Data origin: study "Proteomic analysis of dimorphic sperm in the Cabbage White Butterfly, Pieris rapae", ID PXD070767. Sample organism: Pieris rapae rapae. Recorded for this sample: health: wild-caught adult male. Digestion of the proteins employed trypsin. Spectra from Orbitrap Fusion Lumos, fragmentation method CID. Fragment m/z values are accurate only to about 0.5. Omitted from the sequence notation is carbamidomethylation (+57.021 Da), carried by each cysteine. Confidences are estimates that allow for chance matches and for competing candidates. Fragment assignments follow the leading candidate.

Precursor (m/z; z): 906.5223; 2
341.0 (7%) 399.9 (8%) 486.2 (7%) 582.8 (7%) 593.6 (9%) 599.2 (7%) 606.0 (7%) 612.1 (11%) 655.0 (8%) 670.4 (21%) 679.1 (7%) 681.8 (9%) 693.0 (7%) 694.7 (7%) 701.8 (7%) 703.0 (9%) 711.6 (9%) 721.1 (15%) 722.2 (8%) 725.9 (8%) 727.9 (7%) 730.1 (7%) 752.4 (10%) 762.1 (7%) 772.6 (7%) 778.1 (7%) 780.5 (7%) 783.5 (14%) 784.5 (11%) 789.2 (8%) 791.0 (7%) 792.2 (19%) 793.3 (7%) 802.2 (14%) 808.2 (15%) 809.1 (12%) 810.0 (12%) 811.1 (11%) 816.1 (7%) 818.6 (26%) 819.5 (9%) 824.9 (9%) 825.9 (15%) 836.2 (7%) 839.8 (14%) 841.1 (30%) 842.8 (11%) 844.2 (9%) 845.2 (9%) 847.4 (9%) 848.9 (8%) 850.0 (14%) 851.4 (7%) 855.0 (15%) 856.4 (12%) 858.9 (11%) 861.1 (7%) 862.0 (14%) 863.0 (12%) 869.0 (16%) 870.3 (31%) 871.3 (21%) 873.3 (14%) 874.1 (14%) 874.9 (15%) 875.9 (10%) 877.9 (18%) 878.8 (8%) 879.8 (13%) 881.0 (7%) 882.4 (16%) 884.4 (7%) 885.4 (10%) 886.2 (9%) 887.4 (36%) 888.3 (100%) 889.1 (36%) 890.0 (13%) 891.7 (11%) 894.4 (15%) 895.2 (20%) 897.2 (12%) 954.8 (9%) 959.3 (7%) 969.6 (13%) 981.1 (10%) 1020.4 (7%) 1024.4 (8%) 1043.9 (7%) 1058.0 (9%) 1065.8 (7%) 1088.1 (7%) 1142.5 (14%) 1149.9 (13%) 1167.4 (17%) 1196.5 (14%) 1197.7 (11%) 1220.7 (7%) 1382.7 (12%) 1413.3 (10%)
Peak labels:
- y4, 486.2
- y5 +L, 599.2
- y6 +A, 670.4
- y7 +L, 783.5
- y8 +V, 882.4
- y9 +S, 969.6
- y11 +NL, 1196.5
- y13 +DA, 1382.7
- y16^2 +CIV, 877.9
- b7, 730.1
- b11, 1142.5
- y11 M+1, 1197.7
Proposed sequence: GCIVDANLSVLALVIVR (very likely)
Modifications: only the fixed ones | Molecular formula: C80H142N22O23S | Explained intensity: 12% | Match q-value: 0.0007 | Neutral mass: 1811.030 Da